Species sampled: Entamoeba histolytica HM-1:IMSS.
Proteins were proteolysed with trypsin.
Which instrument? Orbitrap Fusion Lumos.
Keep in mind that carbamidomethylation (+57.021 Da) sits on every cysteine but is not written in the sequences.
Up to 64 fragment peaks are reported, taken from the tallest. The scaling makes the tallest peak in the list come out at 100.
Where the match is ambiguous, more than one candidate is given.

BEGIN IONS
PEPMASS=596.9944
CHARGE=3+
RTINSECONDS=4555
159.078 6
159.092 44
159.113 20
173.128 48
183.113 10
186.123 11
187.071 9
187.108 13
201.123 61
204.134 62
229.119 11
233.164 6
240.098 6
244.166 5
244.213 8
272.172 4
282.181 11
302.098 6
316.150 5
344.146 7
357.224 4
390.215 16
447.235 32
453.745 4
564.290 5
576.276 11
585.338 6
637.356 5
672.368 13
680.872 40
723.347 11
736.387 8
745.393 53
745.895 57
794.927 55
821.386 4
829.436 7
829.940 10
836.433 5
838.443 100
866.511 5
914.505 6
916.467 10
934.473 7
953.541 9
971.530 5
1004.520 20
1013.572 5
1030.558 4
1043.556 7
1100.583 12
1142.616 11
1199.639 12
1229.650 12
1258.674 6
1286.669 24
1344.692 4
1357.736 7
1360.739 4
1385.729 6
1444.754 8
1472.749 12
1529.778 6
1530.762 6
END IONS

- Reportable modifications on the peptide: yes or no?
  No.

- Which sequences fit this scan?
  1. ISVESLRPALFEGWGK 99%

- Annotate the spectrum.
  159.078 -> EG-CO internal, 159.092 -> Imm-W, 173.128 -> a2, 183.113 -> b2-H2O, 186.123 -> y2-H2O, 187.071 -> EG internal, 187.108 -> y2-NH3, 201.123 -> b2, 204.134 -> y2, 229.119 -> VE internal, 282.181 -> b3-H2O, 316.150 -> SVE internal, 357.224 -> SLR internal, 390.215 -> y3, 447.235 -> y4, 576.276 -> y5, 637.356 -> y11++, 680.872 -> y12++, 723.347 -> y6, 736.387 -> y13-H2O++, 745.393 -> y13++, 745.895 -> y13++ iso1, 794.927 -> y14++, 829.436 -> y15-H2O++, 829.940 -> y15-H2O++ iso1, 836.433 -> y7, 838.443 -> y15++, 953.541 -> b9, 1004.520 -> y9, 1142.616 -> y10-H2O, 1360.739 -> y12, 1472.749 -> y13-NH3

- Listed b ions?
  b2 and b9.

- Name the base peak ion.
  The peak at m/z 838.443 is y15++: the last 15 residues (SVESLRPALFEGWGK), charge 2+.

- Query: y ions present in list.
  y2, y3, y4, y5, y6, y7, y9, y11, y12, y13, y14 and y15.

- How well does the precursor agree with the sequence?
  The m/z calculates to 596.9929, so the error is +2.4 ppm.